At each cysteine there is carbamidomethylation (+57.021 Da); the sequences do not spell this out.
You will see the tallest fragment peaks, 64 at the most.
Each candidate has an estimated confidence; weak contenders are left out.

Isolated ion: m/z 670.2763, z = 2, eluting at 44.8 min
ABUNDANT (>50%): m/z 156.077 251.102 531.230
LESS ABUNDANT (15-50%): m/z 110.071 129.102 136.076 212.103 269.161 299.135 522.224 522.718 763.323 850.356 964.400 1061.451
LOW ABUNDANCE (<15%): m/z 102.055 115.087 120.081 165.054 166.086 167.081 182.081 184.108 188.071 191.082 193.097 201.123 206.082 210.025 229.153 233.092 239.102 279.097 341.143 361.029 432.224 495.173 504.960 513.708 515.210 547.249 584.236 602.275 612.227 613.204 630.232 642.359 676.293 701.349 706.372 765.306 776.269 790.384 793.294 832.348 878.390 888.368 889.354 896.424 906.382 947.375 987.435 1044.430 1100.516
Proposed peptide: DYPNSSEDYIH
Confidence: 99%
Other contenders: n/a
Modified residues: none | Molecular formula: C58H78N14O23 | Mass error: +1.2 ppm | Intensity explained: 75% | Cleavages seen: 9 of 10 | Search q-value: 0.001 | Protein: Probable ATP-dependent RNA helicase DDX5 (DDX5, P17844) | Protein's organism: Homo sapiens | Cleavage: one end was not made by the enzyme
Peak assignments:
- 251.102: a2+
- 156.077: y1+
- 531.230: y9++
- 212.103: int. PN
- 850.356: y7+
- 964.400: y8+
- 522.718: y9-NH3++
- 1061.451: y9+
- 136.076: Y immonium
- 110.071: H immonium
- 299.135: int. PNS
- 522.224: y9-H2O++
- 269.161: y2+
- 763.323: y6+
- 184.108: int. PN-CO
- 432.224: y3+
- 630.232: int. PNSSED
- 279.097: b2+
- 547.249: y4+
- 947.375: y8-NH3+
- 793.294: b7+
- 676.293: y5+
- 776.269: b7-NH3+
- 832.348: y7-H2O+
- 1044.430: y9-NH3+
- 102.055: E immonium
- 765.306: a7+
- 515.210: int. PNSSE
- 495.173: int. SEDY

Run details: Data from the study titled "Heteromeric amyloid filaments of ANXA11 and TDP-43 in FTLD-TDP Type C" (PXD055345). The sample material stems from Homo sapiens. Sample details: material: prefrontal cortex, sarkosyl-insoluble filament extract; clinical group: FTLD-TDP type C; extract: sarkosyl-insoluble, chymotrypsin digest; fraction: 1. The protease used was chymotrypsin. MS2 spectra: HCD, acquired on Q Exactive Plus.